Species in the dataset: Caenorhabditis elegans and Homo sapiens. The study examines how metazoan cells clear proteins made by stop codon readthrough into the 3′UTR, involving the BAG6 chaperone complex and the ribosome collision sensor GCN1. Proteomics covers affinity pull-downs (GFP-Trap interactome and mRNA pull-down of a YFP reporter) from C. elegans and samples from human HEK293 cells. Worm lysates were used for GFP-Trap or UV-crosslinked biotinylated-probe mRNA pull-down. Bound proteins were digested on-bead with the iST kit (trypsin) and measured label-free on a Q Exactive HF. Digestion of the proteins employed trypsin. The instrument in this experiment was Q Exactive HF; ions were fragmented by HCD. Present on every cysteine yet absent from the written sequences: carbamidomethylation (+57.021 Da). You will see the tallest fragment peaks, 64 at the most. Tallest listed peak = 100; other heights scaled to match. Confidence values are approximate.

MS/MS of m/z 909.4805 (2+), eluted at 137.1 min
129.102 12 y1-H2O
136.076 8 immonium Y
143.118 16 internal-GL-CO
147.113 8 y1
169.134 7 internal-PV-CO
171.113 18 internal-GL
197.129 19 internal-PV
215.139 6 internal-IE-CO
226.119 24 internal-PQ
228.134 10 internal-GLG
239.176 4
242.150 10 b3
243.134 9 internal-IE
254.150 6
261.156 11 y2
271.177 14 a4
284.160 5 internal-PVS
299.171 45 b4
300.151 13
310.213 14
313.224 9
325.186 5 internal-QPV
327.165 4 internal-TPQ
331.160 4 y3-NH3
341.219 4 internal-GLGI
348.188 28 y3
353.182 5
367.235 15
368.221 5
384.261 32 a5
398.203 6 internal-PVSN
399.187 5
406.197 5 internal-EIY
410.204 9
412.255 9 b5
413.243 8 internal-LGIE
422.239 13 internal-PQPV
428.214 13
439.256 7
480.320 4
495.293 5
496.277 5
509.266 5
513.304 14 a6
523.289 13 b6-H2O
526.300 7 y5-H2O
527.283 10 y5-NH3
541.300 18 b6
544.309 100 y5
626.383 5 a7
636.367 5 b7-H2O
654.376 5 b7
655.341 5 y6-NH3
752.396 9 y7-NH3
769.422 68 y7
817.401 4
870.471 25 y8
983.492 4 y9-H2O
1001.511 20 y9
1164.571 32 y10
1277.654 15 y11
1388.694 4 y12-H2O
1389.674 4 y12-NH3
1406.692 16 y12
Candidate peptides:
1. AGLGIEIYMTPQPVSNK (confidence 0.99)
Mods: none; Molecular formula: C81H132N20O25S; Calculated monoisotopic mass: 1816.9393 Da; Matched intensity: 85%; Backbone bonds with an ion: 12 of 16; Protein: Lysozyme-like protein 7 (lys-7, O16202)